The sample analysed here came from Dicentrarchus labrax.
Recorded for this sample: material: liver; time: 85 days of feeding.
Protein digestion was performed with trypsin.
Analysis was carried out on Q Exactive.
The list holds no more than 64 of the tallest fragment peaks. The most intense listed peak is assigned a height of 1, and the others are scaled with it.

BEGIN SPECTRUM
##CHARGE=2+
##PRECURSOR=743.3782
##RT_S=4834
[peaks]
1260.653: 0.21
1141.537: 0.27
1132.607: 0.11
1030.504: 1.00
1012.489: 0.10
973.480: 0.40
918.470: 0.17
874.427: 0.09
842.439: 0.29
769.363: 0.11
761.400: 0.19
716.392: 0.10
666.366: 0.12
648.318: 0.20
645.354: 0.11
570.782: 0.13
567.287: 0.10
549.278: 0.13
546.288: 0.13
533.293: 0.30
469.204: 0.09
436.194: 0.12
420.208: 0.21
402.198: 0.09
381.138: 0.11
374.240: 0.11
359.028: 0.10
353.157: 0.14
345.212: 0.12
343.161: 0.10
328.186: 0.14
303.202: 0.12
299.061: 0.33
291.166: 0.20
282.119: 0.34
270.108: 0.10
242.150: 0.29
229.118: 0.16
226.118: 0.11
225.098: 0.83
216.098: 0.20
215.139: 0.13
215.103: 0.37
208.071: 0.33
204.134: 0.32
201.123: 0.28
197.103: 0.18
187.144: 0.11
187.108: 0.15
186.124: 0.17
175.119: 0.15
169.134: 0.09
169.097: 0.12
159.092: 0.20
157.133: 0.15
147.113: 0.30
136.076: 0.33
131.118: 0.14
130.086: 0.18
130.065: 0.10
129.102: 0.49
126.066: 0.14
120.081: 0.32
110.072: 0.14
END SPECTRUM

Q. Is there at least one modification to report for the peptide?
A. Modifications to report: none.

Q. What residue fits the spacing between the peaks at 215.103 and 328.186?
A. Measured gap 113.083 versus residue mass 113.084: a match to leucine or isoleucine (L/I).

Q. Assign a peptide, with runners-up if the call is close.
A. VDIQGPDIDIEGSK
Probability correct: 99%

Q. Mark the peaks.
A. 129.102 is y1-H2O+, 130.086 is y1-NH3+, 147.113 is y1+, 187.108 is a2+, 215.103 is b2+, 270.108 is internal GPD, 291.166 is y3+, 328.186 is b3+, 402.198 is y4-H2O+, 420.208 is y4+, 533.293 is y5+, 570.782 is y11-H2O++, 648.318 is y6+, 761.400 is y7+, 973.480 is y9+, 1012.489 is y10-H2O+, 1030.504 is y10+, 1141.537 is y11-NH3+

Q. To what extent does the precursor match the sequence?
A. Since the calculated m/z is 743.3752, the error works out to +4.0 ppm.